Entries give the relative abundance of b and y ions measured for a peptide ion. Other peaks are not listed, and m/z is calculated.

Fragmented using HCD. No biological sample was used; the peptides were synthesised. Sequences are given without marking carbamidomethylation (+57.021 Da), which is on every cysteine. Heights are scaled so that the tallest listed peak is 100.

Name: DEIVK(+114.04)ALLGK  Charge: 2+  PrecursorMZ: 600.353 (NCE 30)
147.113 / 16 [y1+]
204.134 / 59 [y2+]
245.077 / 96 [b2+]
317.218 / 26 [y3+]
358.161 / 51 [b3+]
421.777 / 24 [y7++]
430.302 / 9 [y4+]
457.229 / 12 [b4+]
478.319 / 45 [y8++]
501.340 / 40 [y5+]
743.477 / 72 [y6+]
842.546 / 100 [y7+]
883.488 / 5 [b7+]
955.630 / 37 [y8+]
996.572 / 9 [b8+]

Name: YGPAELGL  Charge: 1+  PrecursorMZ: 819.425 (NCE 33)
189.123 / 18 [y2+]
221.092 / 21 [b2+]
318.145 / 67 [b3+]
389.182 / 54 [b4+]
518.225 / 100 [b5+]
599.340 / 73 [y6+]
631.309 / 52 [b6+]
656.361 / 16 [y7+]
688.330 / 18 [b7+]

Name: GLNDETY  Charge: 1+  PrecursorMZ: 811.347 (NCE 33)
171.113 / 100 [b2+]
182.081 / 57 [y1+]
283.129 / 57 [y2+]
285.156 / 80 [b3+]
400.183 / 94 [b4+]
529.225 / 22 [b5+]
630.273 / 36 [b6+]

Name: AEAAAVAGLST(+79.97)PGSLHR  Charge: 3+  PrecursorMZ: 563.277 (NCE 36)
175.119 / 31 [y1+]
201.087 / 60 [b2+]
272.124 / 35 [b3+]
285.161 / 6 [y5++]
312.178 / 9 [y2+]
333.688 / 12 [y6++]
343.161 / 14 [b4+]
414.198 / 5 [b5+]
425.262 / 5 [y3+]
512.294 / 7 [y4+]
569.315 / 19 [y5+]
666.368 / 100 [y6+]
934.414 / 10 [y8+]
1104.520 / 6 [y10+]
1175.557 / 7 [y11+]